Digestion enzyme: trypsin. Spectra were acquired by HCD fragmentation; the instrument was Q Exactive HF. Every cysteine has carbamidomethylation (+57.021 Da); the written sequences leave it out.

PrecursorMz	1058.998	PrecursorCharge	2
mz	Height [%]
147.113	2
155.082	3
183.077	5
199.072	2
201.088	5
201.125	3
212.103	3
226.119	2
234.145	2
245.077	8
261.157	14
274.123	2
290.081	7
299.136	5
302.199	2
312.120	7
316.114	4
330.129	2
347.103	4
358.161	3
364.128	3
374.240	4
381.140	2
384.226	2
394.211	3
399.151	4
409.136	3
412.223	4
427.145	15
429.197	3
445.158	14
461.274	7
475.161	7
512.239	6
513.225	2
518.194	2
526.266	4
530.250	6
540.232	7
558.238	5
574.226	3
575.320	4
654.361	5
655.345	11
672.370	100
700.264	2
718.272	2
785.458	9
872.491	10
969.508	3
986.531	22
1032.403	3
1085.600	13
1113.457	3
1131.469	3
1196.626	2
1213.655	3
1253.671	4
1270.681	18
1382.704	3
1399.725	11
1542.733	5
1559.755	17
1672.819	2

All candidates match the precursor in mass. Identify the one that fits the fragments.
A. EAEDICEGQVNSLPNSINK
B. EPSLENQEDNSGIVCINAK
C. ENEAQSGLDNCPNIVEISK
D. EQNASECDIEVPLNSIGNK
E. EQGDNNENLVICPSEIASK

Answer: A
Matched b and y ions per candidate: 22 for A, 1 for B, 2 for C, 2 for D and 2 for E.

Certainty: secure, 99%
What each peak is: y1 at 147.11 | b2-H2O at 183.08 | b2 at 201.09 | int. SL at 201.13 | int. PN at 212.10 | int. ED at 245.08 | y2 at 261.16 | int. IC at 274.12 | int. CE at 290.08 | int. PNS at 299.14 | b3-H2O at 312.12 | int. AED at 316.11 | b3 at 330.13 | int. CEG at 347.10 | int. EDI at 358.16 | y3 at 374.24 | int. NSLP at 412.22 | b4-H2O at 427.15 | int. AEDI at 429.20 | b4 at 445.16 | y4 at 461.27 | int. CEGQ at 475.16 | int. EDIC at 518.19 | int. PNSIN at 526.27 | a5 at 530.25 | b5-H2O at 540.23 | b5 at 558.24 | y5 at 575.32 | y6-H2O at 654.36 | y6-NH3 at 655.35 | y6 at 672.37 | b6-H2O at 700.26 | b6 at 718.27 | y7 at 785.46 | y8 at 872.49 | y9-NH3 at 969.51 | y9 at 986.53 | b9 at 1032.40 | y10 at 1085.60 | b10-H2O at 1113.46 | b10 at 1131.47 | y11-NH3 at 1196.63 | y11 at 1213.66 | y12-NH3 at 1253.67 | y12 at 1270.68 | y13-NH3 at 1382.70 | y13 at 1399.73 | y14-NH3 at 1542.73 | y14 at 1559.76 | y15 at 1672.82